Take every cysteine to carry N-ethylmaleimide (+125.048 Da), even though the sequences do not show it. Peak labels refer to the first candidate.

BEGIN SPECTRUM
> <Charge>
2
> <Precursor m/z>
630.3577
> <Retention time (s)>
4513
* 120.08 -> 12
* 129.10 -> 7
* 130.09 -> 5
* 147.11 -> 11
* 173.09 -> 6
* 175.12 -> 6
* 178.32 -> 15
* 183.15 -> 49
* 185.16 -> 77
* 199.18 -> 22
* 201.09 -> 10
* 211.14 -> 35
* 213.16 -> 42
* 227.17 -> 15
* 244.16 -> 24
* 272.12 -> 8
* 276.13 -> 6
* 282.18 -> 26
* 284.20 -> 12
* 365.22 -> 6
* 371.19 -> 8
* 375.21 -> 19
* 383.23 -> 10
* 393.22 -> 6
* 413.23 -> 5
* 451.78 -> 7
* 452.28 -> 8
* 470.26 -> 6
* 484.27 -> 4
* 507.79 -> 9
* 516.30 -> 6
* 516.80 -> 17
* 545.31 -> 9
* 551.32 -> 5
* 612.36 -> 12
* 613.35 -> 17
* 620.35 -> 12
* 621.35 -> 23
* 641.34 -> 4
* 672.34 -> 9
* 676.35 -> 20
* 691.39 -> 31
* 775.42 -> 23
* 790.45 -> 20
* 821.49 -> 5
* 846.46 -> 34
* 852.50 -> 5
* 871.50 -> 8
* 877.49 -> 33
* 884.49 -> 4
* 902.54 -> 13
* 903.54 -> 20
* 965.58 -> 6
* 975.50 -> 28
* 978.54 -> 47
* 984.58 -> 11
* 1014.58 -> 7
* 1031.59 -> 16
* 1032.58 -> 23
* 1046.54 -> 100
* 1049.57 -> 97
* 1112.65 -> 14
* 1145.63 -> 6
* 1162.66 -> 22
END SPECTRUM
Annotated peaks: 120.08 [F immonium] | 175.12 [y1] | 183.15 [a2] | 211.14 [b2] | 282.18 [b3] | 365.22 [b4-H2O] | 383.23 [b4] | 393.22 [y3] | 470.26 [b5] | 551.32 [b6-H2O] | 620.35 [y5] | 621.35 [precursor-H2O^2+] | 691.39 [y6] | 790.45 [y7] | 877.49 [y8] | 978.54 [y9] | 1049.57 [y10] | 1145.63 [y11-NH3] | 1162.66 [y11]
Suggested sequence: PLATSVANLFAR [very strong, 99%]
Modifications: none
Precursor error: -2.0 ppm
Matched intensity: 38%
Cleavages seen: 9 of 11
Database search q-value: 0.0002
From protein: Complex III subunit 9 (RHTO0S_07e04324g, A0A061B7D1)
Taxon: Rhodotorula toruloides
Measured neutral mass: 1258.701 Da
Order not fixed by the main ion series: N8-L9, F10-A11

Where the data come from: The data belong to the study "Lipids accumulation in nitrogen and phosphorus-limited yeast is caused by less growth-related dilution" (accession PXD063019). Species in the dataset: Yarrowia lipolytica and Rhodotorula toruloides. Conditions of this sample: strain: IFO0880; material: cells; method: label-free data-dependent acquisition, Orbitrap Fusion Lumos. Digestion of the proteins employed trypsin. Fragmented using HCD.